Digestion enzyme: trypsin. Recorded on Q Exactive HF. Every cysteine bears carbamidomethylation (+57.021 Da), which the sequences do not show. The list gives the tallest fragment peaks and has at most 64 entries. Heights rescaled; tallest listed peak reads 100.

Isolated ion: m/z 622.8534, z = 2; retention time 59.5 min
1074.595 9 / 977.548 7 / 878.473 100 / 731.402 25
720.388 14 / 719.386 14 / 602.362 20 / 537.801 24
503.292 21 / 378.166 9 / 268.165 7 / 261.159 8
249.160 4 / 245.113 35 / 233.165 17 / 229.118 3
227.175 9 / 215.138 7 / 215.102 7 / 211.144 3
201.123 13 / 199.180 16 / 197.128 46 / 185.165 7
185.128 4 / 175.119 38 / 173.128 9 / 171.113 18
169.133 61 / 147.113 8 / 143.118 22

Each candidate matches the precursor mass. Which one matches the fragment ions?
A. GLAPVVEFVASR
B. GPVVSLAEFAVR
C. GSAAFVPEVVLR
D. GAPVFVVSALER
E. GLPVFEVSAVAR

GLPVFEVSAVAR, choice E.

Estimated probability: 99%
Peak labels: 143.118 (a2), 169.133 (PV-CO internal), 171.113 (b2), 175.119 (y1), 197.128 (PV internal), 201.123 (EV-CO internal), 211.144 (LP internal), 229.118 (EV internal), 268.165 (b3), 503.292 (y5), 537.801 (y10²⁺), 602.362 (y6), 731.402 (y7), 878.473 (y8), 977.548 (y9), 1074.595 (y10)